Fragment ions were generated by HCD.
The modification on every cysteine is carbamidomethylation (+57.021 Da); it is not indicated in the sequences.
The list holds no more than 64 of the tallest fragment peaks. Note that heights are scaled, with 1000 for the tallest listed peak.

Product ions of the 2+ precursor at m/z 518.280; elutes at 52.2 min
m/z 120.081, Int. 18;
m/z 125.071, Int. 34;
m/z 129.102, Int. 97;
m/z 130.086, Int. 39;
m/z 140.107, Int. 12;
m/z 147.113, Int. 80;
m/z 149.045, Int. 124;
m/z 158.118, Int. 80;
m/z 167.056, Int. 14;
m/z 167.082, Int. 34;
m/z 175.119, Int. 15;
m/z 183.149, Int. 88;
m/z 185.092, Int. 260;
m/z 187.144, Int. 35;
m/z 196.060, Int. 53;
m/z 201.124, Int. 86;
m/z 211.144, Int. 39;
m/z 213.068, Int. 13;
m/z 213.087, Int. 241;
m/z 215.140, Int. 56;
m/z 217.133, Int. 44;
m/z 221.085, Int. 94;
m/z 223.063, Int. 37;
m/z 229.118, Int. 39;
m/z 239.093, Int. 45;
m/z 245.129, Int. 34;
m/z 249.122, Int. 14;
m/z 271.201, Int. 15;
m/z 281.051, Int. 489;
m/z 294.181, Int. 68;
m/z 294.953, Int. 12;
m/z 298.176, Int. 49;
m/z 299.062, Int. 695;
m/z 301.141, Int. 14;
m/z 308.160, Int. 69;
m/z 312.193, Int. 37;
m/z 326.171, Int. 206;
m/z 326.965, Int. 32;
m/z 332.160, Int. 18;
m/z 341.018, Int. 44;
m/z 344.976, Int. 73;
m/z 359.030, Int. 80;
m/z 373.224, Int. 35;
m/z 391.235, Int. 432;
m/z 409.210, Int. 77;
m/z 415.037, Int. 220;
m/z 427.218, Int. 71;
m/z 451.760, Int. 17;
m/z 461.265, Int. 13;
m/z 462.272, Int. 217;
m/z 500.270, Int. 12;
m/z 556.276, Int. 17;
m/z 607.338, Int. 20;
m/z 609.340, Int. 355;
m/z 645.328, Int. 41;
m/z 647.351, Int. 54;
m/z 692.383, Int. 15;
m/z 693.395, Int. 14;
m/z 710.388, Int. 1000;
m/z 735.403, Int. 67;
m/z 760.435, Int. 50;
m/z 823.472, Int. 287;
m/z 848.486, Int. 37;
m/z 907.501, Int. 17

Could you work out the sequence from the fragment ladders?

Neutral mass 1034.545 Da (precursor m/z 518.280, 2+).

With water plus a proton (19.018) as the starting point, the y ladder from the C-terminus reads:
y1 147.113: +128.095 = K
y2 294.181: +147.068 = F
y3 391.235: +97.054 = P
y4 462.272: +71.037 = A
y5 609.340: +147.068 = F
y6 710.388: +101.048 = T
y7 823.472: +113.084 = L/I
Whole peptide (MH+) minus the last y ion: 212.08 = a gap consistent with D + P

The b-ion series, read from the N-terminus, with a start of 1.007 (one proton):
b2 213.087: +212.080 = a gap consistent with D + P
b3 326.171: +113.084 = L/I
b4 427.218: +101.047 = T
b6 645.328: +218.110 = a gap consistent with A + F
From the final b ion to the whole peptide (MH+ minus water): 372.21 = an unread stretch

What the steps support is (212.080 Da)LTFAPFK; they leave the rest open. Each L may be isoleucine.

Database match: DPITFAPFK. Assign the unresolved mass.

Gap 212.080 -> DP (212.080)
Its calculated mass is 1034.544 Da, and the precursor gives 1034.545.

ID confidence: firm, 99%
Explained peaks:
mz,ion
120.08,immonium F
129.10,y1-H2O
130.09,y1-NH3
147.11,y1
183.15,int. PI-CO
185.09,a2
187.14,int. IT-CO
211.14,int. PI
213.09,b2
215.14,int. IT
217.13,int. PF-CO
245.13,int. PF
249.12,int. TF
294.18,y2
298.18,a3
308.16,b3-H2O
312.19,int. PIT
326.17,b3
373.22,y3-H2O
391.24,y3
409.21,b4-H2O
427.22,b4
451.76,y8-H2O^2
462.27,y4
556.28,b5-H2O
609.34,y5
645.33,b6
692.38,y6-H2O
710.39,y6
823.47,y7